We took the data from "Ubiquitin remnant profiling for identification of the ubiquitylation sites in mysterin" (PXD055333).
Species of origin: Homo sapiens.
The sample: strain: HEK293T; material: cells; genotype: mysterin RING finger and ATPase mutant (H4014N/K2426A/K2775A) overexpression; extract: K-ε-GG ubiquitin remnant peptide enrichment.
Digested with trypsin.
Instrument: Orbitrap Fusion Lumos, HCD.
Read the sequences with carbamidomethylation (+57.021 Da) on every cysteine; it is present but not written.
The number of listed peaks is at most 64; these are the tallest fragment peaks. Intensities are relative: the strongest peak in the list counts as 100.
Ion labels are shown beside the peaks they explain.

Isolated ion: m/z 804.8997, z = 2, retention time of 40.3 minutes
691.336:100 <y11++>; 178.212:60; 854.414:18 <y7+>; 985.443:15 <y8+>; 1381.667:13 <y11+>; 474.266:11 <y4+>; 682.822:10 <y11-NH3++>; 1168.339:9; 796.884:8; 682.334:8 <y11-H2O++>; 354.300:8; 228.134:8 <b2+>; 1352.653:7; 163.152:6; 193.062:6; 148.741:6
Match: LNPGK(+114.04)MHQDEGLR (confidence 0.90)
PTMs: a diglycine remnant of ubiquitin on K5
Calculated monoisotopic mass: 1607.7838 Da
Backbone bonds with an ion: 4 of 12
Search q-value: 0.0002
Protein: Angiomotin (AMOT, Q4VCS5)
Stretches of unproven order: L1-N2, P3-K5, H7-D9, E10-R13